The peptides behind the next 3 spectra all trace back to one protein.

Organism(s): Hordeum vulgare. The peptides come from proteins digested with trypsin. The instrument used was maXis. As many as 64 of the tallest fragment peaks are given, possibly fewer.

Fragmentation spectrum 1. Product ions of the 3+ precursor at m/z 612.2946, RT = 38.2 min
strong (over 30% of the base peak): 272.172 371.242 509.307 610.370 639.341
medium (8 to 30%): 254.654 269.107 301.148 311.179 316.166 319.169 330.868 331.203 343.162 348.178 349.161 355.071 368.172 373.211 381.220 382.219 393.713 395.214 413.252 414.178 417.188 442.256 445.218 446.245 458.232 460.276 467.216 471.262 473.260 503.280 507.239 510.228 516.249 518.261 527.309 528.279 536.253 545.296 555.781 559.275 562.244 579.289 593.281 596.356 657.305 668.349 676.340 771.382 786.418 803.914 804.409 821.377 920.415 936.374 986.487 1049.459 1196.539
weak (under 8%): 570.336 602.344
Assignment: IDGDREYAEFMHVPR (confident, 99%)
Marked peaks: y4^2 at 254.654; y2 at 272.172; y3 at 371.242; y6^2 at 393.713; y7^2 at 458.232; y13^3 at 536.253; y5 at 639.341; y6 at 786.418; b8 at 920.415; y8 at 986.487; b9 at 1049.459; b10 at 1196.539

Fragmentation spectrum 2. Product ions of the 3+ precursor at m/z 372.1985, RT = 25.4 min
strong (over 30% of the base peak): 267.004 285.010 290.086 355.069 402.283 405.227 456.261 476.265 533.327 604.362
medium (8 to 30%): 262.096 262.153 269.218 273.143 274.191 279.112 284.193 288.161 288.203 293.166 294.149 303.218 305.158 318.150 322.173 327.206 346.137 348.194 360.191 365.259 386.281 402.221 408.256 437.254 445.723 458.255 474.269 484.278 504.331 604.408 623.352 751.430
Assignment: FTDFAMVRK (confident, 99%)
Marked peaks: y2 at 303.218; b3-18 at 346.137; y3 at 402.283; int(AMVR) at 458.255; y4 at 533.327; y5 at 604.362; y6 at 751.430

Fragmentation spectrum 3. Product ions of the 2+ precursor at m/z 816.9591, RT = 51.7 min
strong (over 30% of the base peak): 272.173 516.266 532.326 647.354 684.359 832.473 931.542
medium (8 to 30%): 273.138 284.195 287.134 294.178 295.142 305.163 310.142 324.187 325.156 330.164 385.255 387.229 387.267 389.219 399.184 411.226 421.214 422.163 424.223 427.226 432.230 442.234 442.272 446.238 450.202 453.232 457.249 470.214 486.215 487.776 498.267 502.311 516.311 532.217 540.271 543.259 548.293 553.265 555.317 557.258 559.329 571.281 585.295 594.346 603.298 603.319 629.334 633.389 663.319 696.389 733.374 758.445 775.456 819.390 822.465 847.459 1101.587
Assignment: SSVLESVVGKDFLPR (confident, 99%)
Marked peaks: y2 at 272.173; y3 at 385.255; b4 at 387.229; b5-18 at 498.267; b5 at 516.266; y4 at 532.326; y10^2 at 559.329; b6-18 at 585.295; b6 at 603.298; y5-18 at 629.334; y5 at 647.354; b7-18 at 684.359; y6 at 775.456; y7 at 832.473; y8 at 931.542; b11 at 1101.587

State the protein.
Dynamin-related protein 5A (LOC123449719, A0A8I6X6U8).

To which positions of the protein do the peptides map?
SSVLESVVGKDFLPR (48-62), IDGDREYAEFMHVPR (79-93), FTDFAMVRK (96-104).

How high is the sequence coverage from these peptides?
6% coverage, from 39 of 609 residues.